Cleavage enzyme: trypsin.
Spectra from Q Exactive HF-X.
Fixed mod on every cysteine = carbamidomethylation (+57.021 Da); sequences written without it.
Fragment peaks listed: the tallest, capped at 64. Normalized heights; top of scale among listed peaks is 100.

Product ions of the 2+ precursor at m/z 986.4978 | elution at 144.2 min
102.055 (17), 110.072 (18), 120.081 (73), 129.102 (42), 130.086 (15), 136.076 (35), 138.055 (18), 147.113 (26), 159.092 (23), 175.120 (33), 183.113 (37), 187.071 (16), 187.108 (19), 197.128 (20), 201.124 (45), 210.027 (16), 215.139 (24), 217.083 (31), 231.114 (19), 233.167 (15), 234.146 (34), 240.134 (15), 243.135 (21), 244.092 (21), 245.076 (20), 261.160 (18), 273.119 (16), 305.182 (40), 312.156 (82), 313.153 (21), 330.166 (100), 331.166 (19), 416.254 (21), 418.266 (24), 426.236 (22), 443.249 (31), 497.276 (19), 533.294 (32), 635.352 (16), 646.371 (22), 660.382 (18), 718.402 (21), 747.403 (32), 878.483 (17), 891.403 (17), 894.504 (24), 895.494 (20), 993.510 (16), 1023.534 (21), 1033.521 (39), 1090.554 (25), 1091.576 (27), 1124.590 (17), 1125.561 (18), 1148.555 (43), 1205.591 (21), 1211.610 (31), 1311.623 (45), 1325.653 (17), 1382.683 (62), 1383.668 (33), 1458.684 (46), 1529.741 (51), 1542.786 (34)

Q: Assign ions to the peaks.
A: y1 at 147.113, y2 at 234.146, y3 at 305.182, y4 at 418.266, y6 at 660.382, y10 at 1124.590, y11 at 1211.610, y12 at 1325.653, y13 at 1382.683, y14 at 1529.741, b2 at 201.124, b3 at 330.166, b4 at 443.249, y1-H2O at 129.102, y1-NH3 at 130.086, b2-H2O at 183.113, b3-H2O at 312.156, imm E at 102.055, imm F at 120.081

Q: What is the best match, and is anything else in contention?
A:
- LSELFGNSSEFTLEIASK - secure

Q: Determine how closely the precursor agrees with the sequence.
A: -1.3 ppm, based on a calculated m/z of 986.4991.